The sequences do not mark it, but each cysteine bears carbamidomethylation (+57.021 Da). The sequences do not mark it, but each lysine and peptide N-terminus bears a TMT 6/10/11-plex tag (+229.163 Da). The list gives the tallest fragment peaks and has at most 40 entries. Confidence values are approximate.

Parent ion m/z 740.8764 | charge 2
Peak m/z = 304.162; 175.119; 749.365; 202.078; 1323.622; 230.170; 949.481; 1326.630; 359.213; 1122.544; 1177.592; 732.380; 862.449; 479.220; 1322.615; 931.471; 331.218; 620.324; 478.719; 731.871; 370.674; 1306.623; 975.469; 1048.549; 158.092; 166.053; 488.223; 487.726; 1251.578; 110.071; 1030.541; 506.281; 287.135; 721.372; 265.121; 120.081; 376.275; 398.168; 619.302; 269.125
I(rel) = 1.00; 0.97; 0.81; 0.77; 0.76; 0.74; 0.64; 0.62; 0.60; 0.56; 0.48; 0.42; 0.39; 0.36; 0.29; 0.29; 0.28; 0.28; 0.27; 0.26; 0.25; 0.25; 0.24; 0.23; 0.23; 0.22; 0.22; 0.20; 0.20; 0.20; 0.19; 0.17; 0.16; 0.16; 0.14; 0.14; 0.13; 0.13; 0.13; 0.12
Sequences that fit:
* EFNELSVEER, confident, 99%
Modified residues: only the fixed ones
Mass error: -1.7 ppm
Bond coverage: 9 of 9
Protein match: Exopolyphosphatase (EU348_04755, A0A411DJF8)
Protein positions: 229-238
Stretches of unproven order: none
Peak labels:
175.119  y1
304.162  y2
619.302  y5
732.380  y6
975.469  y8
1122.544  y9
359.213  b1
506.281  b2
620.324  b3
749.365  b4
862.449  b5
949.481  b6
1048.549  b7
1177.592  b8
1306.623  b9
158.092  y1-NH3
287.135  y2-NH3
931.471  b6-H2O
1030.541  b7-H2O
331.218  a1
721.372  a4
731.871  parent-H2O²⁺
120.081  immonium F
230.170  tag ion

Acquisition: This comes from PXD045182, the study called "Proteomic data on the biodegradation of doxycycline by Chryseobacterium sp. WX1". Sample species: Chryseobacterium sp. P567. Experimental condition: strain: WX1; material: cells; time: 24 h; medium: doxycycline degradation medium. Cleaved with trypsin. The instrument in this experiment was Orbitrap Exploris 480; ions were fragmented by HCD.